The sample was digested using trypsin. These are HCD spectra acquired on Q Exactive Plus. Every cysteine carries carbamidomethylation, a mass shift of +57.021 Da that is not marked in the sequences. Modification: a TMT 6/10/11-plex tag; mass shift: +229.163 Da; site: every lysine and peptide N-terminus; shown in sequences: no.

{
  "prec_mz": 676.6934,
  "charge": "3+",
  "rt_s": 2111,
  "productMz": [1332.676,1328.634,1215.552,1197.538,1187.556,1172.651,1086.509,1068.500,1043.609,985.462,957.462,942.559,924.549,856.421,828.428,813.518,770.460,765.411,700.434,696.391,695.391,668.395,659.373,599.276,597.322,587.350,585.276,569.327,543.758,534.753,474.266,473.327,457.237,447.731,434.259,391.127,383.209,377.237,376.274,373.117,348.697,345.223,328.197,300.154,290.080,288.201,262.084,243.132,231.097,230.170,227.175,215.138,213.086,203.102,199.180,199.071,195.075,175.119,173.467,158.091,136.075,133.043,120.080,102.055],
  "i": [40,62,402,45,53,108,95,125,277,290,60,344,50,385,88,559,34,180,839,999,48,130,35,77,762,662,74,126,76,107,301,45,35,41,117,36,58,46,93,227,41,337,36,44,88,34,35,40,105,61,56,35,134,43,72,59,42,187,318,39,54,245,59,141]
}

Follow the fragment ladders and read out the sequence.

Charge 3+ and m/z 676.6934 put the neutral mass of the precursor at 2027.058 Da.

y series (read from the C-terminus; start 19.018, water plus a proton):
y1 175.119: +156.101 = R
y2 288.201: +113.082 = L/I
y3 345.223: +57.022 = G
y4 474.266: +129.043 = E
y5 587.350: +113.084 = L/I
y6 700.434: +113.084 = L/I
y7 813.518: +113.084 = L/I
y8 942.559: +129.041 = E
y9 1043.609: +101.050 = T
y10 1172.651: +129.042 = E
y11 1332.676: +160.025 = C(+57.02)
Delta (MH+ - last y): 695.39 = a gap, left open

The b ions, taken from the N-terminus, build up from a proton (1.007):
b1 377.237: +376.230 = F with the terminal +229.16
b2 434.259: +57.022 = G
b3 597.322: +163.063 = Y
b4 696.391: +99.069 = V
b5 856.421: +160.030 = C(+57.02)
b6 985.462: +129.041 = E
b7 1086.509: +101.047 = T
b8 1215.552: +129.043 = E
b9 1328.634: +113.082 = L/I

Assigned peptide FGYVCETEILIEGLR, theoretical mass 2027.060 Da. The ladders do not distinguish L from I.

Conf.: near certain, 99%
Interpreted peaks:
175.119 y1
288.201 y2
345.223 y3
474.266 y4
587.350 y5
700.434 y6
813.518 y7
942.559 y8
1043.609 y9
1172.651 y10
1332.676 y11
377.237 b1
434.259 b2
597.322 b3
696.391 b4
856.421 b5
985.462 b6
1086.509 b7
1215.552 b8
1328.634 b9
158.091 y1-NH3
328.197 y3-NH3
457.237 y4-NH3
924.549 y8-H2O
1068.500 b7-H2O
1197.538 b8-H2O
569.327 a3
668.395 a4
828.428 a5
957.462 a6
1187.556 a8
199.180 int IL-CO
203.102 int ET-CO
213.086 int ET-H2O
215.138 int EI-CO
227.175 int IL
231.097 int ET
243.132 int EI
262.084 int CE-CO
290.080 int CE
300.154 int IEG
373.117 int CET-H2O
391.127 int CET
102.055 immonium E
120.080 immonium F
133.043 immonium C(cam)
136.075 immonium Y
230.170 tag ion